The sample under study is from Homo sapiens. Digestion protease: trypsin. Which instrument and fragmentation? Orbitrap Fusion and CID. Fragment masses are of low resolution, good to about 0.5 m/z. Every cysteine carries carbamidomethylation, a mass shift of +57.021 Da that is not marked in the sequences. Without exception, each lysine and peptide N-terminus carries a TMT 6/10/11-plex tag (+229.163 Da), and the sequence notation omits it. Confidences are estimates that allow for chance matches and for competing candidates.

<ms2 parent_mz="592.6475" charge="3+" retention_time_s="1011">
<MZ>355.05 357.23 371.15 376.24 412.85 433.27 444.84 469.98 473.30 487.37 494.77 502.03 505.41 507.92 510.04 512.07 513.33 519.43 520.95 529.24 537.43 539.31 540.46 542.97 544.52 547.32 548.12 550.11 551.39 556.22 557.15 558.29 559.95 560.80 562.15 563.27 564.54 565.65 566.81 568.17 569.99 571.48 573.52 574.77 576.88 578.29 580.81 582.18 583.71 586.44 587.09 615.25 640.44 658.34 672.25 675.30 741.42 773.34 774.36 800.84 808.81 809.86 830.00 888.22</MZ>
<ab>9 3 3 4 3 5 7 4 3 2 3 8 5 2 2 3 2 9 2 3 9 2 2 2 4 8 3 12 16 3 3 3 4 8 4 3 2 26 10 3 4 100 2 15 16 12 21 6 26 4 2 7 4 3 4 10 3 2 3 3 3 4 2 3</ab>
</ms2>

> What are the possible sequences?
- LNM[Oxidation]HM[Oxidation]NVQNGK, probability 0.99

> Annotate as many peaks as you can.
376.24 → y1
433.27 → y2
547.32 → y3
551.39 → b7++
675.30 → y4
741.42 → b4
774.36 → y5

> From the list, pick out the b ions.
b4 and b7.

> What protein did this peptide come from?
Amyloid-beta precursor protein (APP, P05067), residues 41 to 51.

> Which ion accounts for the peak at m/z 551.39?
It is b7++ at m/z 551.39: the first 7 residues (LNMHMNV), charge 2+.

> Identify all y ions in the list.
y1, y2, y3, y4 and y5.